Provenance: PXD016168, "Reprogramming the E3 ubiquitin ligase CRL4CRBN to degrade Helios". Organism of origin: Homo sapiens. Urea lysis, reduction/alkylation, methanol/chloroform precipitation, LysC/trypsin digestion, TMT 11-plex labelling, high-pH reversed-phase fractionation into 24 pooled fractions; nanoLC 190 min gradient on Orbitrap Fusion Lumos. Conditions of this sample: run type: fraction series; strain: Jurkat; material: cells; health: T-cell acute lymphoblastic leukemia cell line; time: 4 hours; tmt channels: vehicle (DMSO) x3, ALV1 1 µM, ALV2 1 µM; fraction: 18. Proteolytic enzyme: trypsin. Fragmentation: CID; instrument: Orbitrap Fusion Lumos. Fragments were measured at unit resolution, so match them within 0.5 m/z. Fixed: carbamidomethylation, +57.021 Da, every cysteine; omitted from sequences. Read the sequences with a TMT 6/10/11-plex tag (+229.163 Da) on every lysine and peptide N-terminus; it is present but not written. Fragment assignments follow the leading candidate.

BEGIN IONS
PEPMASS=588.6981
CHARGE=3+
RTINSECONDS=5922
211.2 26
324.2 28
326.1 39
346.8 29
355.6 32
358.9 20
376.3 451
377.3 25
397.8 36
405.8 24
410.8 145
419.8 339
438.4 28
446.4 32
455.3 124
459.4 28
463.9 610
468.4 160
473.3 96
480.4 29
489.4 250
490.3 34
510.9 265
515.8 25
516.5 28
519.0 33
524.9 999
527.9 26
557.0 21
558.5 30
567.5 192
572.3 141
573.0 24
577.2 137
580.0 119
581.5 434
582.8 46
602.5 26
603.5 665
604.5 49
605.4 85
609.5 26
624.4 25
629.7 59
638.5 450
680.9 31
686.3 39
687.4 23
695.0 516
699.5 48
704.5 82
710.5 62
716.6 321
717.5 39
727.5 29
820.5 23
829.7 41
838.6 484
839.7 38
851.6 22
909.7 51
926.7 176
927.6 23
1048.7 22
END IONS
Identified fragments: y(1) 376.3 | y(1) M+1 377.3 | b(5)-H2O(2+) 410.8 | b(5)(2+) 419.8 | y(6)(2+) 463.9 | b(6)(2+) 468.4 | b(2) 480.4 | y(2) 489.4 | y(2) M+1 490.3 | b(7)(2+) 524.9 | y(7)(2+) 527.9 | b(8)-H2O(2+) 572.3 | a(3) or b(8)(2+) 581.5 | y(3) 603.5 | y(3) M+1 604.5 | b(3) 609.5 | b(9)(2+) 638.5 | b(10)(2+) 695.0 | y(4)-NH3 699.5 | b(4) 710.5 | y(4) 716.6 | y(4) M+1 717.5 | b(5)-H2O 820.5 | y(5) 829.7 | b(5) 838.6 | b(5) M+1 839.7 | y(6)-NH3 909.7 | y(6) 926.7 | y(6) M+1 927.6 | b(7) 1048.7
Match: IHETQPLLNLK (99%)
Modified residues: only the fixed ones
Calculated monoisotopic mass: 1763.0711 Da
Intensity explained: 78%
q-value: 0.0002
Source protein: Polycomb group RING finger protein 1 (PCGF1, Q9BSM1)
Taxon: Homo sapiens
Precursor neutral mass: 1763.072 Da
Order not fixed by the main ion series: I1-H2